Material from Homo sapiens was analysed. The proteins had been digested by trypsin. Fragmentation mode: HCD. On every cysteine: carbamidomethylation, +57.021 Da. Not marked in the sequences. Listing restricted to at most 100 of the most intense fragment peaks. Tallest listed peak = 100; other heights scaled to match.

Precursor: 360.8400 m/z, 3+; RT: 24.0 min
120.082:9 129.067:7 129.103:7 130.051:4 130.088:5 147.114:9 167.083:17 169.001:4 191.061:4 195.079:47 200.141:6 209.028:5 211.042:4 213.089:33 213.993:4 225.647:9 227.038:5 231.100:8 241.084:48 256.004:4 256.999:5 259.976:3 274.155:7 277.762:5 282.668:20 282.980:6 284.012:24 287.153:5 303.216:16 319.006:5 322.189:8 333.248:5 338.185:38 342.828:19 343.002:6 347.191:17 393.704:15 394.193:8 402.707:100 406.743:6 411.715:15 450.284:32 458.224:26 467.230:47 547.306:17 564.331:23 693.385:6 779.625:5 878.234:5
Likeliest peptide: EEEENFRK [near certain]
Monoisotopic mass: 1079.4884 Da
Error: +9.1 ppm
Protein match: Meiosis-specific nuclear structural protein 1 (MNS1, Q8NEH6)
Taxon: Homo sapiens
Precursor neutral mass: 1079.498 Da
Explained peaks: 402.707 [y6-H2O(2+)]; 241.084 [b2-H2O]; 467.230 [y7-H2O(2+)]; 338.185 [y5-H2O(2+)]; 450.284 [y3]; 564.331 [y4]; 282.668 [y4(2+)]; 547.306 [y4-NH3]; 347.191 [y5(2+)]; 303.216 [y2]; 411.715 [y6(2+)]; 225.647 [y3(2+)]; 120.082 [F immonium]; 147.114 [y1]; 231.100 [a2]; 274.155 [y4-NH3(2+)]; 129.103 [y1-H2O]; 130.088 [y1-NH3]